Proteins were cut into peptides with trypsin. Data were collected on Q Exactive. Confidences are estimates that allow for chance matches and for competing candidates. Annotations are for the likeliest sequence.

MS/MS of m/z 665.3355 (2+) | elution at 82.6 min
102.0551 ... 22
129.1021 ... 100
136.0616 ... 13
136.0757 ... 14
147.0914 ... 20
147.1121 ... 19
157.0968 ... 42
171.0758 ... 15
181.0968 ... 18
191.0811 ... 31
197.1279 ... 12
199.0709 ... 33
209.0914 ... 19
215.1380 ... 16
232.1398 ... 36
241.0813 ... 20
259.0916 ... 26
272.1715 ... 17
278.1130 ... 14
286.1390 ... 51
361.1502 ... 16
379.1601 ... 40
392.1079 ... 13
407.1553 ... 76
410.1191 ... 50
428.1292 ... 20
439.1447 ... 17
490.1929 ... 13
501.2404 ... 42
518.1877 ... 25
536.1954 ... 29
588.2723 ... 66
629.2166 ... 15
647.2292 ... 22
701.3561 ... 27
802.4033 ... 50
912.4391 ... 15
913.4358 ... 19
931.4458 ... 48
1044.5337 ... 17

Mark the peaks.
| m/z | ion |
|---|---|
| 232.14 | y2 |
| 501.24 | y5 |
| 588.27 | y6 |
| 701.36 | y7 |
| 802.40 | y8 |
| 931.45 | y9 |
| 1044.53 | y10 |
| 157.10 | b2 |
| 286.14 | b3 |
| 913.44 | y9-H2O |
| 129.10 | a2 |
| 197.13 | internal-TI-H2O |
| 215.14 | internal-TI |
| 102.06 | E immonium |

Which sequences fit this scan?
GVEIETISPGDGR
Match probability: 0.99

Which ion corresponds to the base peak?
m/z 129.1021 is identified as a2, representing the first 2 residues (GV), charge 1+, minus CO.